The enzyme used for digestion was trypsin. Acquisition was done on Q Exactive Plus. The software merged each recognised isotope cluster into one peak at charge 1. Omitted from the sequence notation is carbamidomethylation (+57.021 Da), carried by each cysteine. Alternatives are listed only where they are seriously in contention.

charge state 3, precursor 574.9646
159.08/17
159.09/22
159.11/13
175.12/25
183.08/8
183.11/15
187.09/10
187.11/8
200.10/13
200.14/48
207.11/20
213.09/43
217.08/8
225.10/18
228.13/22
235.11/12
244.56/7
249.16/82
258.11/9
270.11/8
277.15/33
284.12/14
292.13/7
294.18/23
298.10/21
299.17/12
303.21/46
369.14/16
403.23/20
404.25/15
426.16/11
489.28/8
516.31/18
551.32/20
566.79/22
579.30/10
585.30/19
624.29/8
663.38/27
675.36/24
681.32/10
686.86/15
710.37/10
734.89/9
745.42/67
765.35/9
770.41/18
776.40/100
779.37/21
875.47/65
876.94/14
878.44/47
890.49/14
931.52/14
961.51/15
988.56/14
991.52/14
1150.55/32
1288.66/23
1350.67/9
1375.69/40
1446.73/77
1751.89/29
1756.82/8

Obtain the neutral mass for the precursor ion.
Neutral mass = 3 × (m/z − 1.00728) = 1721.872 Da.

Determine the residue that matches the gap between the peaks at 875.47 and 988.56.
Measured gap 113.09 versus residue mass 113.08: a match to leucine or isoleucine (L/I).

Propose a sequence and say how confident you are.
IYASGENLVTWADKR
Match probability: 0.99
Other contenders: none found

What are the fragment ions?
159.09: W immonium; 175.12: y(1)+; 249.16: a(2)+; 277.15: b(2)+; 303.21: y(2)+; 489.28: y(4)+; 675.36: y(5)+; 776.40: y(6)+; 875.47: y(7)+; 988.56: y(8)+; 1288.66: y(11)+; 1375.69: y(12)+; 1446.73: y(13)+

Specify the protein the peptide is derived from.
TonB-linked outer membrane protein, SusC/RagA family (SAMN05444388_102376, A0A1M5J463), residues 1049 to 1063; it is shared, with other genes numbering 1.

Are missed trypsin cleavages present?
1, on the C-terminal side of K14.

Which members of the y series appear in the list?
y1, y2, y4, y5, y6, y7, y8, y11, y12 and y13.

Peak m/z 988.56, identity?
Ion: y(8)+. m/z: 988.56. Corresponds to the last 8 residues (LVTWADKR), charge 1+.